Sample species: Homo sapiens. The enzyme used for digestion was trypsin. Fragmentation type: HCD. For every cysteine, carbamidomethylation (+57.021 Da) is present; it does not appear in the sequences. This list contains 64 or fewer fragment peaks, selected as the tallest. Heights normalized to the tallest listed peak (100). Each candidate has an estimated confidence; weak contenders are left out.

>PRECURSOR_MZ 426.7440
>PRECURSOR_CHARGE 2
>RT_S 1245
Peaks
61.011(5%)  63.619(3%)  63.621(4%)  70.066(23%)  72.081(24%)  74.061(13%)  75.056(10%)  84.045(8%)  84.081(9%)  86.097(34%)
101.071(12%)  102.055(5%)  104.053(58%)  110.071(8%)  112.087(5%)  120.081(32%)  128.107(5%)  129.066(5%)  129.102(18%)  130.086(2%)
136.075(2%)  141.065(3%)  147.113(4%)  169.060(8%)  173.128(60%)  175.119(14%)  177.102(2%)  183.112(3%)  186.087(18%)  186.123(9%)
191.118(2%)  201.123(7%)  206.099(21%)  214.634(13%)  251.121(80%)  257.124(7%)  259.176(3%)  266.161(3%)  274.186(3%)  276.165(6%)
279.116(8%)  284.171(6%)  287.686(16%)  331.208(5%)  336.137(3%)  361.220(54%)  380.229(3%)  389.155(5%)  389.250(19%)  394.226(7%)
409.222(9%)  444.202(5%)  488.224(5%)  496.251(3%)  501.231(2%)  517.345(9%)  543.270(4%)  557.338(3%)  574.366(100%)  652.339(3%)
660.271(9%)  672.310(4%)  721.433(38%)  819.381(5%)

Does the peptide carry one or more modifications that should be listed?
No modifications to list.

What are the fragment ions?
175.119: y1, 276.165: y2, 389.250: y3, 517.345: y4, 259.176: y4^2, 574.366: y5, 287.686: y5^2, 721.433: y6, 361.220: y6^2, 279.116: b2, 336.137: b3, 557.338: y5-NH3, 251.121: a2, 186.123: int GK, 74.061: T immonium, 84.081: K-NH3 immonium, 86.097: L/I immonium, 104.053: M immonium, 112.087: R-NH3 immonium, 120.081: F immonium

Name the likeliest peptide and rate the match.
MFGKLTR (confident, 99%)

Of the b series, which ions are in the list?
b2 and b3.